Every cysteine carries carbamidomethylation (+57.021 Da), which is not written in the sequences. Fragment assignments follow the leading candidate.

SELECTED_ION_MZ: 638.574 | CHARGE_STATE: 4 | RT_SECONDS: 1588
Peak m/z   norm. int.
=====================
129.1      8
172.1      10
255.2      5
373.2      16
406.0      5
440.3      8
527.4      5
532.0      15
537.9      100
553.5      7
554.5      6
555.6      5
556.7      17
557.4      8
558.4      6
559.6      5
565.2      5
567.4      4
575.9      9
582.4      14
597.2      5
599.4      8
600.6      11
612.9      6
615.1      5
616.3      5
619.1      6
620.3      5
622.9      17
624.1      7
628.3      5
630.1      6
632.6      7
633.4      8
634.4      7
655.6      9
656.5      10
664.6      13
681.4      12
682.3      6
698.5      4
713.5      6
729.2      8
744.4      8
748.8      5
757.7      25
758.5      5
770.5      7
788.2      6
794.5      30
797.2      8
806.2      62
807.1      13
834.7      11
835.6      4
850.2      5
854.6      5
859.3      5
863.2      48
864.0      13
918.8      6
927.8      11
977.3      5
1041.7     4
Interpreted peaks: 373.2 is y3 +PEK, 744.4 is y7, 600.6 is y11²⁺, 664.6 is y12²⁺ +Q, 729.2 is y13²⁺ +E, 757.7 is y14²⁺ +G, 806.2 is y15²⁺ +P, 537.9 is y15³⁺, 834.7 is y16²⁺ +G, 556.7 is y16³⁺, 863.2 is y17²⁺ +G, 575.9 is y17³⁺, 927.8 is y18²⁺ +E, 977.3 is y19²⁺ +V, 1041.7 is y20²⁺ +E, 794.5 is y23³⁺ +GKL, 172.1 is b1 +[Carbamyl]-Q, 599.4 is b5, 698.5 is b6 +V, 129.1 is y1-H2O, 582.4 is b5-NH3, 681.4 is b6-NH3, 682.3 is b6-NH3+i
First choice: [Carbamyl]-QGKLEVEGGPGEQAQQKGEGKPEK 75%; or QGK[Carbamyl]LEVEGGPGEQAQQKGEGKPEK 5%
Same sequence; the site is what is uncertain.

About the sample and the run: organism=Mus musculus. Enzyme: trypsin. Instrument = Orbitrap Fusion ETD; fragmentation = HCD. Fragment tolerance: 0.5 m/z.